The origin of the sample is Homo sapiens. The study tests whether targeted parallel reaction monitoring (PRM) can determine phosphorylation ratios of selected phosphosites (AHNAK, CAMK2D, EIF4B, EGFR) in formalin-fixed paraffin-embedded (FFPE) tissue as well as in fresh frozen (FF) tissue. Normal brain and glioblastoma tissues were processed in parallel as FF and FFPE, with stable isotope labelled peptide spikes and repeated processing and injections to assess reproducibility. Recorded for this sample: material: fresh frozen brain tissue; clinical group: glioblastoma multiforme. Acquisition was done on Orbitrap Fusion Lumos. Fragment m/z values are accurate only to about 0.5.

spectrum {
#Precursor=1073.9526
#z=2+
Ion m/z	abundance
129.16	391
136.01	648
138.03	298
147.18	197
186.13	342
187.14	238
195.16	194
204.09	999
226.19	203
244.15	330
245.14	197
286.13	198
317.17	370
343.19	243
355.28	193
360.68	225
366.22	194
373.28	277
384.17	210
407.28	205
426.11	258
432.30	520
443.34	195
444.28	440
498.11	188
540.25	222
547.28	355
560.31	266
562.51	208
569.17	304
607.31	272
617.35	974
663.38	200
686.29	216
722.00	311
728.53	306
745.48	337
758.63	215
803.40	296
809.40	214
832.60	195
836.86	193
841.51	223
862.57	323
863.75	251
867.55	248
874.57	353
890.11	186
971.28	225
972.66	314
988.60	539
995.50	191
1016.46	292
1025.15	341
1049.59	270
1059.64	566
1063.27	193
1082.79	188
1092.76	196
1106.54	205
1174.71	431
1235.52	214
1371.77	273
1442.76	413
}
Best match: DSLGAYAS[Phospho]QDANEQGQDLGK
Confidence: 99%
Could also be: -
Modifications: phosphorylation on S8 | Precursor error: +2.5 ppm | Intensity explained: 55% | Order not shown by the fragments: S2-G4, A7-Q9
Marked peaks: 129.16 y1-H2O | 136.01 imm Y | 147.18 y1 | 186.13 y2-H2O | 204.09 y2 | 317.17 y3 | 355.28 b4-H2O | 373.28 b4 | 426.11 b5-H2O | 432.30 y4 | 444.28 b5 | 560.31 y5 | 607.31 b6 | 617.35 y6 | 722.00 y14-H3PO4(2+) | 745.48 y7 | 803.40 y15-H3PO4(2+) | 867.55 y17-H3PO4(2+) | 874.57 y8 | 988.60 y9 | 1016.46 y19(2+) | 1025.15 prec-H3PO4(2+) | 1059.64 y10 | 1174.71 y11 | 1371.77 y13-H3PO4 | 1442.76 y14-H3PO4